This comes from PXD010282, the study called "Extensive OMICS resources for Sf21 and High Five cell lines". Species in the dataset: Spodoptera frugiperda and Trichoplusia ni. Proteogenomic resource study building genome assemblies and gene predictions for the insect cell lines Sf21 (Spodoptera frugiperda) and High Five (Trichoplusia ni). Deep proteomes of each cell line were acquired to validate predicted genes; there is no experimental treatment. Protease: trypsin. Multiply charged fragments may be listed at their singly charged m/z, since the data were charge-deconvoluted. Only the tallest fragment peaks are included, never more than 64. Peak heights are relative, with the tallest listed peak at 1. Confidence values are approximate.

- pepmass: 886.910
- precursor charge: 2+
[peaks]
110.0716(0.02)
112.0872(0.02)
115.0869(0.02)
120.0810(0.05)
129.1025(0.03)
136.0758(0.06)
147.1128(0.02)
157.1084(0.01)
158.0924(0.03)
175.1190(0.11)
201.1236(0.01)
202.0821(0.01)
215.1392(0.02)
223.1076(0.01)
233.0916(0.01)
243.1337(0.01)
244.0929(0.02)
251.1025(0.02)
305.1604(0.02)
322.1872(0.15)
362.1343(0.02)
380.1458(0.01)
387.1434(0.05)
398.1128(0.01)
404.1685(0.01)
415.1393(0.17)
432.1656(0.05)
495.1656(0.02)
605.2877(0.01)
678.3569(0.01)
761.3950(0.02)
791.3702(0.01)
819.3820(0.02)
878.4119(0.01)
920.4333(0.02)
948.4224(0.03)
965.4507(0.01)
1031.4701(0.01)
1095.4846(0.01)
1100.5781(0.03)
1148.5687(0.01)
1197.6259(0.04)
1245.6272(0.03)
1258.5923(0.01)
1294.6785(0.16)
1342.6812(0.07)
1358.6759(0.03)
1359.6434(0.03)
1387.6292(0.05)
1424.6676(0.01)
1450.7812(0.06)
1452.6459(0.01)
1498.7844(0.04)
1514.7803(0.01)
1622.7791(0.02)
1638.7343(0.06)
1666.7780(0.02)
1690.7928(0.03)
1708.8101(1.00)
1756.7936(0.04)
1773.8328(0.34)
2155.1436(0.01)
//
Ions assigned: 112.0872 is Imm-R-17, 120.0810 is Imm-F, 157.1084 is y1-18, 158.0924 is y1-17, 175.1190 is y1, 305.1604 is y2-17, 322.1872 is y2, 387.1434 is a3, 398.1128 is b3-17, 415.1393 is b3, 495.1656 is b4-17, 678.3569 is y5, 761.3950 is y6-64, 819.3820 is b7, 920.4333 is a8, 948.4224 is b8, 1100.5781 is y9-64, 1197.6259 is y10-64, 1258.5923 is b11-64, 1294.6785 is y11-64, 1358.6759 is y11, 1387.6292 is b12-64, 1450.7812 is y12-64, 1514.7803 is y12
Peptide: C[+39.9949]DRPPPLEM[+15.9949]LNEFR
Chance of being right: 70%